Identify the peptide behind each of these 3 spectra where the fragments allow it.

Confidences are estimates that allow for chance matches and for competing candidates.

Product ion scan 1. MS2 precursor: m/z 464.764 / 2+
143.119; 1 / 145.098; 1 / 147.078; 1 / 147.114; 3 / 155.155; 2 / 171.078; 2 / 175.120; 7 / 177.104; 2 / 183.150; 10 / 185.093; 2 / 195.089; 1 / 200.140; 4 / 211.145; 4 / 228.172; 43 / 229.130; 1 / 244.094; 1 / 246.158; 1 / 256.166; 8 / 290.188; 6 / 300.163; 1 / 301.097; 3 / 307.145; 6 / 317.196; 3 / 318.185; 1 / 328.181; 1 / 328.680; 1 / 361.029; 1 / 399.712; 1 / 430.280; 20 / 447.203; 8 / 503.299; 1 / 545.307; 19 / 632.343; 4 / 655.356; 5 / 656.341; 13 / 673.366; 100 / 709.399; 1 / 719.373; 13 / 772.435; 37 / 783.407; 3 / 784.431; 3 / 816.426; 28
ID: [Carbamidomethyl]-VVQDLAAR
Assignment confidence: good, 85%
Protein's organism: Homo sapiens; Stretches of unproven order: none
Peak labels:
175.120  y1
228.172  a2
229.130  y2-17
244.094  internal QD
246.158  y2
256.166  b2
317.196  y3
328.181  y6-18(2+)
430.280  y4
545.307  y5
655.356  y6-18
656.341  y6-17
673.366  y6
772.435  y7

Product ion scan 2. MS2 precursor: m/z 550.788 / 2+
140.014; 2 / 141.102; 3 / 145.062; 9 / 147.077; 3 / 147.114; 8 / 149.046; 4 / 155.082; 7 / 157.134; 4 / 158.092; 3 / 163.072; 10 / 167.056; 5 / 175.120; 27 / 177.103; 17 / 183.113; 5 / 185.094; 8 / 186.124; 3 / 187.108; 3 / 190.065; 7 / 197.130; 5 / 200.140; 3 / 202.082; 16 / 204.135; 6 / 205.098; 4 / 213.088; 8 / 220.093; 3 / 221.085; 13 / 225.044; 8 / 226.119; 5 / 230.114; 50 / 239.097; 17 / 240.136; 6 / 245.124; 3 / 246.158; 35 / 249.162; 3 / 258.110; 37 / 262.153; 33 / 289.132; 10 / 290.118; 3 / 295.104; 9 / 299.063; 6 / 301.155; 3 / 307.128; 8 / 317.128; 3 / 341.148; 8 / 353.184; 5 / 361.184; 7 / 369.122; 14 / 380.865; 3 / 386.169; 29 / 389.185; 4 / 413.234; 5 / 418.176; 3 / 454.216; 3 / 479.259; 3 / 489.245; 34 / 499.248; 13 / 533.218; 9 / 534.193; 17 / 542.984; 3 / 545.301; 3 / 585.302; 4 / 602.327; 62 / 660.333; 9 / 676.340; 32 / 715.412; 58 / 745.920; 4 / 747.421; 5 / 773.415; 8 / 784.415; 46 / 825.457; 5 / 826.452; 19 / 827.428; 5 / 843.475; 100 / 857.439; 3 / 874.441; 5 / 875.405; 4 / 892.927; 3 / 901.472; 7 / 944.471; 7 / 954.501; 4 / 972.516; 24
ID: [Carbamidomethyl]-AEQLLQDAR
Assignment confidence: fair, 80%
Peak labels:
158.092  y1-17
175.120  y1
230.114  a2
245.124  y4(2+)
246.158  y2
258.110  b2
361.184  y3
386.169  b3
413.234  y7-18(2+)
489.245  y4
499.248  b4
585.302  y5-17
602.327  y5
715.412  y6
825.457  y7-18
826.452  y7-17
843.475  y7
954.501  y8-18
972.516  y8

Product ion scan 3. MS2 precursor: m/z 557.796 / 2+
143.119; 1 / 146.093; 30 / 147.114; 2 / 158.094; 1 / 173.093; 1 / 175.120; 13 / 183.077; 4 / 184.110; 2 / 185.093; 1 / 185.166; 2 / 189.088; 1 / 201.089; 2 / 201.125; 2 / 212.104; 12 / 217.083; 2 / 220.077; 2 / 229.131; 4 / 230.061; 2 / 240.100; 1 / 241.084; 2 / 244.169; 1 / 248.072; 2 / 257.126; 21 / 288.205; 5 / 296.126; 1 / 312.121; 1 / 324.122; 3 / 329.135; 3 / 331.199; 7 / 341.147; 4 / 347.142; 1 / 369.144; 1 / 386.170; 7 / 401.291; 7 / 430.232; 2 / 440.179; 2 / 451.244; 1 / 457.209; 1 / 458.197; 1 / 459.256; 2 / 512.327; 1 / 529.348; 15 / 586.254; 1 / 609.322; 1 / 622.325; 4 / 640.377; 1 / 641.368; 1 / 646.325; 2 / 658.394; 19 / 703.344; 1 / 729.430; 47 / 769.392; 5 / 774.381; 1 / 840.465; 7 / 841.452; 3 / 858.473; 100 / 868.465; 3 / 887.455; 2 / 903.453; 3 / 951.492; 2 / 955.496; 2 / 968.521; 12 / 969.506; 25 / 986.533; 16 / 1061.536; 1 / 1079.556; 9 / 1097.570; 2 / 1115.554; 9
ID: [Carbamidomethyl]-AQEAEQLLR
Assignment confidence: fair, 80%
Peak labels:
158.094  y1-17
173.093  internal EA-28
175.120  y1
183.077  internal EA-18
201.089  internal EA
229.131  a2
240.100  b2-17
257.126  b2
288.205  y2
369.144  b3-17
386.170  b3
401.291  y3
440.179  b4-17
457.209  b4
512.327  y4-17
529.348  y4
586.254  b5
640.377  y5-18
641.368  y5-17
658.394  y5
729.430  y6
840.465  y7-18
841.452  y7-17
858.473  y7
968.521  y8-18
969.506  y8-17
986.533  y8

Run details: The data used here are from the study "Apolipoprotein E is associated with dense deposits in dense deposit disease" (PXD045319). Derived from Homo sapiens. Peptides were generated by digestion with trypsin.